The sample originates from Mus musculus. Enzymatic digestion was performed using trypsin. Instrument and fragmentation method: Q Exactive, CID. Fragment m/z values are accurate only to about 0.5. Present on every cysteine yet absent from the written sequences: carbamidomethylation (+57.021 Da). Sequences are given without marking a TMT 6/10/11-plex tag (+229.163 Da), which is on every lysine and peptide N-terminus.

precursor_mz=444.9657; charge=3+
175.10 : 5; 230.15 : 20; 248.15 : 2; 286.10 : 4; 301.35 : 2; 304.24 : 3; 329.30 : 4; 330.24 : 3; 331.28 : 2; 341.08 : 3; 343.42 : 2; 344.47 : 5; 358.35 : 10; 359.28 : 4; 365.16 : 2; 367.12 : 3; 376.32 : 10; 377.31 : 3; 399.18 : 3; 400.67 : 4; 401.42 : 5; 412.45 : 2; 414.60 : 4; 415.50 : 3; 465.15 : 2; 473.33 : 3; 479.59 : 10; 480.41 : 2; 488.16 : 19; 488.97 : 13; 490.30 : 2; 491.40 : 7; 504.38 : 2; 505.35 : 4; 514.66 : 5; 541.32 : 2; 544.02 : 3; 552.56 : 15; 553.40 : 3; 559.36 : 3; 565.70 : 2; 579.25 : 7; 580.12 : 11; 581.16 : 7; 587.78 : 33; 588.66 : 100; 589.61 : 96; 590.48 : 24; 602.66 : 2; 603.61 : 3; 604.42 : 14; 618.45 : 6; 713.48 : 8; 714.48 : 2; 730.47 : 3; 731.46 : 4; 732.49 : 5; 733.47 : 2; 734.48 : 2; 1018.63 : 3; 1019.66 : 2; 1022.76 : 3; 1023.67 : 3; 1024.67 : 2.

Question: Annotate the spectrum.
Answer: [(376.32, "y1 +K"), (602.66, "y3 +IL"), (505.35, "b2 +QM[Oxidation]"), (618.45, "b3 +L"), (731.46, "b4 +L"), (479.59, "b6^2 +IL"), (713.48, "b4-H2O"), (358.35, "b1 or y4^2"), (488.16, "y6^2 or b2-NH3"), (377.31, "y1 13C")]

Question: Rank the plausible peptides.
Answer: QM[Oxidation]LLILK (90%)

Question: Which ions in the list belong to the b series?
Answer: b2, b3, b4 and b6.